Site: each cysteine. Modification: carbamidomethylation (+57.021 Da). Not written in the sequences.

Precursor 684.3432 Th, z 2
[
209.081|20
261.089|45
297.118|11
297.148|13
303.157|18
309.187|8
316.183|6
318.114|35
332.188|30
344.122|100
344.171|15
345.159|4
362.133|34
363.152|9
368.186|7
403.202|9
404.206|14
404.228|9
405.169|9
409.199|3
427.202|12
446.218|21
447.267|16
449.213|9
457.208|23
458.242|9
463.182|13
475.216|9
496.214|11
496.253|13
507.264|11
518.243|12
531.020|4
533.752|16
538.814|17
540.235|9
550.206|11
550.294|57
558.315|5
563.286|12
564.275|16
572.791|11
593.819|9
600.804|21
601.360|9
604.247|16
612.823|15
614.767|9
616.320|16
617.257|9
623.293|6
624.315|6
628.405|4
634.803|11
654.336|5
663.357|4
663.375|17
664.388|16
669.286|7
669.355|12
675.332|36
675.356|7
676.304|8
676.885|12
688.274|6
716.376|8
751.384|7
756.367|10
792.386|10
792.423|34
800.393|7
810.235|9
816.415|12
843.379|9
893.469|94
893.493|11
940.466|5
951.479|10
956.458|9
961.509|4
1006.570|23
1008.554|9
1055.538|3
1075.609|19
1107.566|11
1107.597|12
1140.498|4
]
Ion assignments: 344.122 = b3-H2O; 893.469 = y8; 550.294 = y5; 261.089 = b2; 675.332 = prec-H2O 2+; 362.133 = b3; 792.423 = y7; 332.188 = y3; 457.208 = b4-H2O; 1006.570 = y9; 663.375 = y6; 1107.597 = y10; 475.216 = b4; 800.393 = b7-H2O; 316.183 = internal TIT
Possible sequences: {"METITEIFAANK": 0.99}
PTMs: none
Chemical formula: C60H98N14O20S
Calculated mass: 1366.6803 Da
Explained intensity: 41%
Backbone bonds with an ion: 7 of 11
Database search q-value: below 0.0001
Stretches of unproven order: M1-E2, F8-A9, A10-K12

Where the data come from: Cleaved with trypsin.